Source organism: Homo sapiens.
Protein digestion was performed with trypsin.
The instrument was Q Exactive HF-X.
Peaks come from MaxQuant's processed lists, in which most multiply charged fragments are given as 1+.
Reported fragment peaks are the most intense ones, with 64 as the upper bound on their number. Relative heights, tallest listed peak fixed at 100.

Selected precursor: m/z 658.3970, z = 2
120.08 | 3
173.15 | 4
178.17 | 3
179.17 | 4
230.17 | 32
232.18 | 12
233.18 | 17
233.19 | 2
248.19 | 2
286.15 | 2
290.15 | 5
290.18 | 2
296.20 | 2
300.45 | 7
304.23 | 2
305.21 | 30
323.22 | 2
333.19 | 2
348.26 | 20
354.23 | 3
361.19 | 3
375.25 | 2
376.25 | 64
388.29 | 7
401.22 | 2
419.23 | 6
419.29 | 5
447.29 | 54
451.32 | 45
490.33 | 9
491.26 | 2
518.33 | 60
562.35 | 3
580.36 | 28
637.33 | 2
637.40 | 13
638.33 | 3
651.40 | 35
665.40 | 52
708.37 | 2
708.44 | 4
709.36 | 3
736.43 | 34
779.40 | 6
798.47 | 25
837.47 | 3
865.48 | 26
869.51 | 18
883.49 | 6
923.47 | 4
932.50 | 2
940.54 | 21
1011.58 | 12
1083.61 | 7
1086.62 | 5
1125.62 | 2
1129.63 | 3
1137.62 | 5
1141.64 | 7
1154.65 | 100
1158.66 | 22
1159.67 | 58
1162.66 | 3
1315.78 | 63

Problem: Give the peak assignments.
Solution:
mz,ion
451.32,y1
580.36,y2
651.40,y3
798.47,y4
869.51,y5
940.54,y6
376.25,b1
447.29,b2
518.33,b3
665.40,b4
736.43,b5
865.48,b6
562.35,y2-H2O
348.26,a1
419.29,a2
490.33,a3
637.40,a4
708.44,a5
1315.78,precursor
290.15,int(AAF)
361.19,int(AAFA)
120.08,imm F
305.21,intact tag

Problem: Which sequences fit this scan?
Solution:
- (tmtpro)-AAAFAEK(tmtpro) | near certain

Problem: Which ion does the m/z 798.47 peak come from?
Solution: The peak at m/z 798.47 comes from y4, that is, the last 4 residues (FAEK), charge 1+.

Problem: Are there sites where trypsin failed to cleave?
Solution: The peptide contains none.

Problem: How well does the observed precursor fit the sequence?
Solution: Expected m/z 658.3969; deviation +0.1 ppm.